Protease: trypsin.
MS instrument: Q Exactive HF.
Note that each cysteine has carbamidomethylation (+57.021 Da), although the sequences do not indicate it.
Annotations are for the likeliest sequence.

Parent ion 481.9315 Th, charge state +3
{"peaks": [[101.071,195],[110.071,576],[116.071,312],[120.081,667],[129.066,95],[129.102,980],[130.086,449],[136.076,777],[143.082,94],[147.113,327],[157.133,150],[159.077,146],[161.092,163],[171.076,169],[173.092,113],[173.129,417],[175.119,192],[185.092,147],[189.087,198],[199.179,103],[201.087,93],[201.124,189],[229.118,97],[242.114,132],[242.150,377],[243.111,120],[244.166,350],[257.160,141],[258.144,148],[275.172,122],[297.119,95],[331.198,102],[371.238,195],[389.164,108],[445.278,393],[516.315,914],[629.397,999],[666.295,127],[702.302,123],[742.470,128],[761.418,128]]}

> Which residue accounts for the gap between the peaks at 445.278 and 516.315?
Gap of 71.037 observed, consistent with residue mass 71.037 for alanine (A).

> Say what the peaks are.
147.113 -> y1 +K | 275.172 -> y2 +Q | 445.278 -> y4 +GL | 516.315 -> y5 +A | 629.397 -> y6 +I | 189.087 -> b2 +ST | 389.164 -> b4 +AE | 702.302 -> b7 +ANQ | 129.102 -> y1-H2O | 130.086 -> y1-NH3 | 257.160 -> y2-H2O | 258.144 -> y2-NH3 | 171.076 -> b2-H2O | 242.114 -> b3-H2O | 161.092 -> a2 | 242.150 -> int(IAG) | 101.071 -> imm Q

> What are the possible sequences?
#1 STAEANQLIAGLQK, high

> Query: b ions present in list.
b2, b4 and b7.

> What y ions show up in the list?
y1, y2, y4, y5 and y6.